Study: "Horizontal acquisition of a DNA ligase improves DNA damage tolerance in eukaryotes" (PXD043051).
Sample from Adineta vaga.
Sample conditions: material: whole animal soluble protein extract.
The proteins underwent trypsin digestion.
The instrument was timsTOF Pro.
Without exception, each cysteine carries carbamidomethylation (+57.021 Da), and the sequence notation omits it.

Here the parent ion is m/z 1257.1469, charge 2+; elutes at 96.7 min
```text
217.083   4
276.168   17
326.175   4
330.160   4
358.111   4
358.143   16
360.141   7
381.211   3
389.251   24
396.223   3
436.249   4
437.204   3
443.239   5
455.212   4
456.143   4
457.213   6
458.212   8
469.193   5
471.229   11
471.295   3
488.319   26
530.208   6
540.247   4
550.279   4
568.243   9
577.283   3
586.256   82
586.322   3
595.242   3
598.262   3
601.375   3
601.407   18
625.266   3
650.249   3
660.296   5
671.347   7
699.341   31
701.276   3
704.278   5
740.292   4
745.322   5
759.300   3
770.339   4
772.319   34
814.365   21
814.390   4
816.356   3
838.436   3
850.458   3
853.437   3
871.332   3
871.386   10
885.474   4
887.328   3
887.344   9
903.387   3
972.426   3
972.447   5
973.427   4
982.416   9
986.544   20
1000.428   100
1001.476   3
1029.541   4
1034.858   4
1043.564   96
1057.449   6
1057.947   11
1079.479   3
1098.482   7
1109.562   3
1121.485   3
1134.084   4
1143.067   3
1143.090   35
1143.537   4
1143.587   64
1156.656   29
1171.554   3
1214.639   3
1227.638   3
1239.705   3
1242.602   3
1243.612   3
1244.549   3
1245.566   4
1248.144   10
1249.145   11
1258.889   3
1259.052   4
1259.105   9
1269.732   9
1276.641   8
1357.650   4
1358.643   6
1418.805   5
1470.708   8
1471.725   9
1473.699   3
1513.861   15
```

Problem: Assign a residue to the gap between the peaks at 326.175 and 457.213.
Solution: Gap 131.038: methionine (M), residue mass 131.040.

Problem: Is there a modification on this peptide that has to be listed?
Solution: No, none to report.

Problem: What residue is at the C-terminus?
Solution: The residue is arginine (R).

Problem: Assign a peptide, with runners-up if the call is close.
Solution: DLPMEIDGEPFLLGPCQIVITR (0.99)

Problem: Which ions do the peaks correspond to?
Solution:
- 276.168: y2
- 326.175: b3
- 358.143: int. PME
- 389.251: y3
- 457.213: b4
- 471.229: int. LPME
- 471.295: y4-NH3
- 488.319: y4
- 568.243: b5-H2O
- 586.256: b5
- 601.407: y5
- 671.347: a6
- 699.341: b6
- 814.365: b7
- 850.458: y15^2
- 871.386: b8
- 982.416: b9-H2O
- 986.544: y8
- 1000.428: b9
- 1043.564: y9
- 1079.479: b10-H2O
- 1134.084: y20-H2O^2
- 1143.090: y20^2
- 1143.587: y20^2 M+1
- 1156.656: y10
- 1244.549: b11
- 1248.144: prec-H2O^2
- 1269.732: y11
- 1357.650: b12
- 1470.708: b13
- 1513.861: y13

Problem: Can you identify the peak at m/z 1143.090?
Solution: mz=1143.090; ion=y20^2; description=the last 20 residues (PMEIDGEPFLLGPCQIVITR), charge 2+

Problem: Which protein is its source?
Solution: Diacylglycerol kinase (EDS130_LOCUS7272, A0A813W349, Adineta ricciae), residues 336 to 357; it is shared, with other genes numbering 1.